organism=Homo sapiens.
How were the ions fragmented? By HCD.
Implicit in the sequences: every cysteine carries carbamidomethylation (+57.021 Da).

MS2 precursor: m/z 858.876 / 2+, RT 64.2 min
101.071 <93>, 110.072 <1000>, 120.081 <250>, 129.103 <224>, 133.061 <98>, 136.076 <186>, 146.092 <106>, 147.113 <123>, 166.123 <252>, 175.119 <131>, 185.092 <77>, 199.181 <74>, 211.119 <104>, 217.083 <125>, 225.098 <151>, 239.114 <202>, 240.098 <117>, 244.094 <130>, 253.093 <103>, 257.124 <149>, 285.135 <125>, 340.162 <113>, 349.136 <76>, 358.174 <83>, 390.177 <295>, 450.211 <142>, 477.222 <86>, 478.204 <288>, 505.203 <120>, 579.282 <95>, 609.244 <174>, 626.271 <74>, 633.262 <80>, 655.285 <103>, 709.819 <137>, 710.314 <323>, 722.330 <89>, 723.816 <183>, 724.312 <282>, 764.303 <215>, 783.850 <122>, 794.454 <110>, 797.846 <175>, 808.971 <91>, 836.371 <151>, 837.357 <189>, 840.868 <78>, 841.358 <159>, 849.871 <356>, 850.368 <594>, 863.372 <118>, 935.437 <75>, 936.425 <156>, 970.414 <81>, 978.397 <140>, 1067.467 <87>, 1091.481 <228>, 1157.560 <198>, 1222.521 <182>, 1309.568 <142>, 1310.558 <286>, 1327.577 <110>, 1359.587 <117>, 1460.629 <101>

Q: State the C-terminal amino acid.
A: Serine [S].

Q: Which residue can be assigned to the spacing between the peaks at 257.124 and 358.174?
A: Gap of 101.050 observed, consistent with residue mass 101.048 for threonine (T).

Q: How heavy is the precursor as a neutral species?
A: (m/z − 1.00728) × 2 = 1715.737 Da.

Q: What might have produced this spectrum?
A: QQTHMLDVMQDHFS - 0.99

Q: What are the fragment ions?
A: 101.07 a1, 110.07 imm H, 120.08 imm F, 225.10 internal DH-CO, 239.11 b2-H2O, 240.10 b2-NH3, 244.09 internal QD, 253.09 internal DH, 257.12 b2, 285.14 internal HF, 340.16 b3-H2O, 358.17 b3, 390.18 y3, 478.20 b4-NH3, 505.20 y4, 609.24 b5-NH3, 626.27 b5, 633.26 y5, 655.29 b11-H2O(2+), 722.33 b6-NH3, 723.82 b12-H2O(2+), 724.31 b12-NH3(2+), 764.30 y6, 797.85 b13-NH3(2+), 836.37 b7-H2O, 837.36 b7-NH3, 849.87 precursor-H2O(2+), 850.37 precursor-NH3(2+), 863.37 y7, 935.44 b8-H2O, 936.43 b8-NH3, 978.40 y8, 1067.47 b9-NH3, 1091.48 y9, 1222.52 y10, 1309.57 b11-H2O, 1310.56 b11-NH3, 1327.58 b11, 1359.59 y11, 1460.63 y12

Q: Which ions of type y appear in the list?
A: y3, y4, y5, y6, y7, y8, y9, y10, y11 and y12.

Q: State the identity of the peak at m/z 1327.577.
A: The identity of the m/z 1327.577 peak is b11: the first 11 residues (QQTHMLDVMQD), charge 1+.